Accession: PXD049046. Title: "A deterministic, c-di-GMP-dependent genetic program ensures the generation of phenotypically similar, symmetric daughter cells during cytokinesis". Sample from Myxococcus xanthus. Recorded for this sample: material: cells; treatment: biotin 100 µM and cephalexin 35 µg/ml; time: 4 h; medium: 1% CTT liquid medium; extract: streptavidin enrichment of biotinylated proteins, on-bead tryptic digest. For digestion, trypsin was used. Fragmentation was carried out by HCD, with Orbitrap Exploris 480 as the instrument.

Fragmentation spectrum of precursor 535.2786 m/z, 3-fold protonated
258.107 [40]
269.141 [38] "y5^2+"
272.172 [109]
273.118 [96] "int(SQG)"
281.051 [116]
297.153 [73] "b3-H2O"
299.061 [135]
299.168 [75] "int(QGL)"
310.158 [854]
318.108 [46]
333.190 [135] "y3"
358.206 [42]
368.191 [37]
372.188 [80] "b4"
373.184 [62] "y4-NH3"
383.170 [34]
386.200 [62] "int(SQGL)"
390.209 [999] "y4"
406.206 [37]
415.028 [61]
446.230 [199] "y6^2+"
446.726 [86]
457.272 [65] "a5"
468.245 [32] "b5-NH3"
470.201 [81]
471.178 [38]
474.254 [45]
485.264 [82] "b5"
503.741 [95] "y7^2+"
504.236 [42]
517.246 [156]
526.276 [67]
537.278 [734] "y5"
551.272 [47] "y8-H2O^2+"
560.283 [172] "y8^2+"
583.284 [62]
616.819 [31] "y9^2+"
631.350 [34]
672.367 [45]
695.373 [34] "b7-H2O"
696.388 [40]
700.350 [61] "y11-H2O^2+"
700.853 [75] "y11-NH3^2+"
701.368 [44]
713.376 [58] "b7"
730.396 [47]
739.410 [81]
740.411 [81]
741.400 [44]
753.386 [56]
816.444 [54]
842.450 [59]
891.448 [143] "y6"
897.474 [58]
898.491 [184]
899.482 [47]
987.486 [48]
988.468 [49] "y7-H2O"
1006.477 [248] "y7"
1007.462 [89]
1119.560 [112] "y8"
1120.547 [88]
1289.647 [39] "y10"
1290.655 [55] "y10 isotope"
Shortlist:
1. VSQGLLDK[Biotin]FGSAR (strong)
Mods: biotinylation on K8; Chemical formula: C70H114N20O21S; Theoretical neutral mass: 1602.8188 Da; Explained intensity: 55%; Order not fixed by the main ion series: V1-Q3, S11-R13